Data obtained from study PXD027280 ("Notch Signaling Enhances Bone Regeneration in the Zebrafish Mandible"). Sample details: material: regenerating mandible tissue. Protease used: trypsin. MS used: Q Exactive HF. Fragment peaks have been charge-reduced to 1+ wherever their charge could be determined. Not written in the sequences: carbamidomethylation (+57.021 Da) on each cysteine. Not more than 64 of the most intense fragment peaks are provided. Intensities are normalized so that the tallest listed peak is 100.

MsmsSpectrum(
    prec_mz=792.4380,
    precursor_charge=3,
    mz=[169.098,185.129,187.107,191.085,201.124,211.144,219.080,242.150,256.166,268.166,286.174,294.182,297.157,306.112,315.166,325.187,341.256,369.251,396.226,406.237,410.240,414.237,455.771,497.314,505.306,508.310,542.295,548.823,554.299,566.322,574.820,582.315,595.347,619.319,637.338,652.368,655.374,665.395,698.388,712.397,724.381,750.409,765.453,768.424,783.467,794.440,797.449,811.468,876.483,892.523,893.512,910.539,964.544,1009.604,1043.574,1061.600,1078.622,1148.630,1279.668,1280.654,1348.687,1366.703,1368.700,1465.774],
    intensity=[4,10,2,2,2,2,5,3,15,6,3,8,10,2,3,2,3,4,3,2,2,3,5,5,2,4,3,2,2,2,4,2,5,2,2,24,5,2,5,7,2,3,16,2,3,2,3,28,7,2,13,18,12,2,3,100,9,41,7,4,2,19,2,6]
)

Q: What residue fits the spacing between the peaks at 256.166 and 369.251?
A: The separation is 113.085, consistent with leucine or isoleucine (L/I) at residue mass 113.084.

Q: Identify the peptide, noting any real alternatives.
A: IAALQSAGVVVSMSPAQLGSTIFK, probability 0.99

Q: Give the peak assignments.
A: int(PA) (169.098) | b2 (185.129) | int(VS) (187.107) | int(SM-28) (191.085) | int(SM) (219.080) | int(LQ) (242.150) | b3 (256.166) | int(VVS-18) (268.166) | int(VVS) (286.174) | y2 (294.182) | int(PAQ) (297.157) | int(SMS) (306.112) | int(SAGV) (315.166) | a4 (341.256) | b4 (369.251) | int(PAQL) (410.240) | b5 (497.314) | y4 (508.310) | y11^2+ (574.820) | y5 (595.347) | y6 (652.368) | b7 (655.374) | b8 (712.397) | y14-18^2+ (724.381) | y7 (765.453) | b9-17 (794.440) | b9 (811.468) | y8-17 (876.483) | b10-18 (892.523) | y8 (893.512) | b10 (910.539) | y9 (964.544) | b11 (1009.604) | y10 (1061.600) | b12-18 (1078.622) | y11 (1148.630) | y12 (1279.668) | y13-18 (1348.687) | y13 (1366.703) | y14 (1465.774)

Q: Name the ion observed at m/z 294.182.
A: The ion observed at m/z 294.182 is y2. It represents the last 2 residues (FK), charge 1+.

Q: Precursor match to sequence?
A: theoretical_mz=792.4383; error=-0.4 ppm.

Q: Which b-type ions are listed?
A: b2, b3, b4, b5, b7, b8, b9, b10 and b11.

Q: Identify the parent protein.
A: Succinate--CoA ligase [ADP/GDP-forming] subunit alpha, mitochondrial (suclg1, Q66I58), residues 293 to 316.